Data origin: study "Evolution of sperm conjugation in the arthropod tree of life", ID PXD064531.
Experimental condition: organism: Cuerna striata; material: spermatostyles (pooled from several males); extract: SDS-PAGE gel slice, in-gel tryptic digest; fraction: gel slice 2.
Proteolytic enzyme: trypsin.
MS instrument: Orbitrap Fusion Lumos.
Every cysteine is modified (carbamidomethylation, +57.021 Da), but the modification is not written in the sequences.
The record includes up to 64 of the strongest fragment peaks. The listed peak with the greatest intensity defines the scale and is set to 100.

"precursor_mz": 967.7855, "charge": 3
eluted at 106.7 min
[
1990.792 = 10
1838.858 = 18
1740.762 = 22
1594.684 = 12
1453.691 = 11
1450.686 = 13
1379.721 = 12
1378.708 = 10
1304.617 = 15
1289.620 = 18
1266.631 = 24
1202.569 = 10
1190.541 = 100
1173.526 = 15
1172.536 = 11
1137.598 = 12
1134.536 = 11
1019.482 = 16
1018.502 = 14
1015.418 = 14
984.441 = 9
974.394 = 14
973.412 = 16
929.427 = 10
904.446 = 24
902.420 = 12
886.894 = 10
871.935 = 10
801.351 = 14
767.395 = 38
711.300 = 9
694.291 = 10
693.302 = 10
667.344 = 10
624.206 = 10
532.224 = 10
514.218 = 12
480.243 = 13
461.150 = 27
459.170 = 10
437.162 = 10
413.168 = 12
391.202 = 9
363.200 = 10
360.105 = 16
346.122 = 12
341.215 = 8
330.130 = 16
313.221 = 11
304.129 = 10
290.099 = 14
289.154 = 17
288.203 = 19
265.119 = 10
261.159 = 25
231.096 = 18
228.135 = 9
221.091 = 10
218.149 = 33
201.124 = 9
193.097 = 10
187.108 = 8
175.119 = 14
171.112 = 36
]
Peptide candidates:
  GILGYTEDDVVSSDFIGDNHSSIFDAK: 0.90
Mods: none | Monoisotopic mass: 2900.3352 Da | Intensity explained: 45% | Bond coverage: 10 of 26 | Protein: Glyceraldehyde-3-phosphate dehydrogenase (g.26756, A0A1B6H4I5) | Position in protein: 254-280 | Order not fixed by the main ion series: G1-I2, L3-G4, Y5-V10, V11-D14, F15-I16, G17-D18, S21-I23, F24-D25, A26-K27
Fragment assignments:
m/z 171.112: b2
m/z 201.124: y2-NH3
m/z 218.149: y2
m/z 290.099: int SSD
m/z 313.221: a4
m/z 330.130: int DDV
m/z 341.215: b4
m/z 346.122: int TED
m/z 360.105: int EDD
m/z 459.170: int EDDV
m/z 461.150: int TEDD
m/z 480.243: y4
m/z 767.395: y7
m/z 904.446: y8
m/z 1018.502: y9
m/z 1172.536: y11-H2O
m/z 1173.526: y11-NH3
m/z 1190.541: y11
m/z 1202.569: b23-H2O 2+
m/z 1450.686: y13
m/z 1838.858: y17